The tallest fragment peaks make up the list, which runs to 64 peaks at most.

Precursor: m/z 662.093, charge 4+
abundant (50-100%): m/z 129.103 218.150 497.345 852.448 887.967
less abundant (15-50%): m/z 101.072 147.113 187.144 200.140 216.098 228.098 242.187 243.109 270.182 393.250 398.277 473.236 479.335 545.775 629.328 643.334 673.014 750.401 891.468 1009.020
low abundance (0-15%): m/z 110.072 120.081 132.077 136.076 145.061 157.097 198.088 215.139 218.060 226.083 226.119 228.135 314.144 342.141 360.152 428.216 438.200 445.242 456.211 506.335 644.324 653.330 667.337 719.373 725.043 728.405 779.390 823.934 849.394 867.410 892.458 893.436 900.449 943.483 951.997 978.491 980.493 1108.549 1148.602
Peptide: GSTNLGVNQAGFTLHSAVYAARPDAK
Conf.: 0.99
Other contenders: none close
Molecular formula: C115H181N35O37 | Theoretical neutral mass: 2644.3358 Da | Cleavages seen: 15 of 25 | Observed mass: 2644.343 Da | Order not shown by the fragments: G1-S2, T3-N4, G6-V7, T13-L14, S16-V18, A20-D24
Ions assigned: y(1)+ (147.113), y(2)+ (218.150), y(7)+ (728.405), y(8)+ (891.468), y(11)+ (1148.602), y(12)++ (643.334), y(14)++ (750.401), y(15)++ (823.934), y(16)++ (852.448), y(17)++ (887.967), y(18)++ (951.997), y(19)++ (1009.020), y(19)+++ (673.014), y(21)+++ (725.043), b(2)+ (145.061), b(4)+ (360.152), b(5)+ (473.236), b(7)+ (629.328), y(1)-H2O+ (129.103), y(2)-H2O+ (200.140), y(18)-NH3++ (943.483), b(3)-H2O+ (228.098), b(4)-H2O+ (342.141), b(5)-NH3+ (456.211), a(5)+ (445.242), internal GV (157.097), internal TL-CO (187.144), internal TN-H2O (198.088), internal TL (215.139), internal TN (216.098), internal NL (228.135), internal NQ (243.109), internal LGV (270.182), internal NQA (314.144), Q immonium (101.072), H immonium (110.072), F immonium (120.081), Y immonium (136.076)

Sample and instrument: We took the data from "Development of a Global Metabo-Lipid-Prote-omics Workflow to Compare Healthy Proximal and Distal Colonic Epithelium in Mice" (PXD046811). Biological source: Mus musculus. Experimental condition: genotype: wild type; health: healthy. The protease here was trypsin. Fragmentation: HCD; instrument: Q Exactive HF-X.